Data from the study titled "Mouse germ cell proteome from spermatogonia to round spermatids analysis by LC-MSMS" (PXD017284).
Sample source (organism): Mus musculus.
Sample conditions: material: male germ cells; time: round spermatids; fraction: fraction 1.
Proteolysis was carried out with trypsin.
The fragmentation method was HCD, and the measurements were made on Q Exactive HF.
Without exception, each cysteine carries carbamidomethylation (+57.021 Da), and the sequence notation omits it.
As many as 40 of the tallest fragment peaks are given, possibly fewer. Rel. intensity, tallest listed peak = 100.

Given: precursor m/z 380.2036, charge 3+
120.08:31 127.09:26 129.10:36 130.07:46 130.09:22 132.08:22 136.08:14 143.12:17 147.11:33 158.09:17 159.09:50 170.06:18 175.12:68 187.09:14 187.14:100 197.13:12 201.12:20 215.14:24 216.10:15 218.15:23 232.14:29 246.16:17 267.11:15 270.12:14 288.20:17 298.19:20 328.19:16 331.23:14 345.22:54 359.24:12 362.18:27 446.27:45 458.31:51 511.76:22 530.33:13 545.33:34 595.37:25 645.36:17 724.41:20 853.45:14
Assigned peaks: 175.12 (y(1) +R) | 246.16 (y(2) +A) | 345.22 (y(3) +V) | 458.31 (y(4) +L) | 595.37 (y(5) +H) | 298.19 (y(5) 2+) | 724.41 (y(6) +E) | 853.45 (y(7) +E) | 158.09 (y(1)-NH3) | 511.76 (y(8)-NH3 2+) | 159.09 (imm. W)
Matches:
  VWEEHLVAR (0.99)
Theoretical neutral mass: 1137.5931 Da
Precursor mass error: -3.6 ppm
Bonds covered: 7 of 8
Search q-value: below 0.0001
Residues whose order the peaks leave open: V1-W2